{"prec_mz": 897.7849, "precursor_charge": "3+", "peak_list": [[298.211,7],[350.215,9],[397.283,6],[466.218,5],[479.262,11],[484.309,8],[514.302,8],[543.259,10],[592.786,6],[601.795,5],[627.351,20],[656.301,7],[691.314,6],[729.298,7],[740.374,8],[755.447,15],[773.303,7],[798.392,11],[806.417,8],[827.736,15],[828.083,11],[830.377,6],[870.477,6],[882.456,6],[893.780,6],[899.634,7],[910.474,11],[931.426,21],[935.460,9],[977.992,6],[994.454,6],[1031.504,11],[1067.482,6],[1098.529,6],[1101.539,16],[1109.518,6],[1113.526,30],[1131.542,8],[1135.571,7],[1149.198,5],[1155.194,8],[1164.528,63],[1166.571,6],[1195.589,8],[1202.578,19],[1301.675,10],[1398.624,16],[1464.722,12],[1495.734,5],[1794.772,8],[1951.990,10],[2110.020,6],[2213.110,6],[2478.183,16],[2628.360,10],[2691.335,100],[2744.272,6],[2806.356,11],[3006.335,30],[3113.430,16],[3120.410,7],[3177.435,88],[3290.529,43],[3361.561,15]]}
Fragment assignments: 798.392 y7, 935.460 y8, 1135.571 y10, 1951.990 y18, 2213.110 y20, 350.215 b3, 479.262 b4, 740.374 b6, 910.474 b8, 1195.589 b11, 1098.529 y20-NH3++, 2691.335 prec
Likeliest peptide: VIHENFGIVEGLM(+15.99)TTVHSYTATQK - 90%
Monoisotopic mass: 2690.3374 Da
Cleavages seen: 8 of 23
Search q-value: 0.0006
Protein: Glyceraldehyde-3-phosphate dehydrogenase, testis-specific (Gapdhs, Q64467)
Residues: 267-290
Order not fixed by the main ion series: V1-H3, N5-F6, G7-I8, V9-G11, L12-T14, T15-V16, S18-K24

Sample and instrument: Taxon: Mus musculus. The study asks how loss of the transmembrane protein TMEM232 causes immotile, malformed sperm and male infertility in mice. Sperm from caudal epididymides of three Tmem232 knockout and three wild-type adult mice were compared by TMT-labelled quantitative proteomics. Sample conditions: material: sperm from caudal epididymis; time: 8 weeks old; multiplexed genotypes: Tmem232 knockout and wild type. Proteins were proteolysed with trypsin. Measured on timsTOF Pro. Processing: isotope clusters collapsed and converted to charge 1; other peaks left as measured.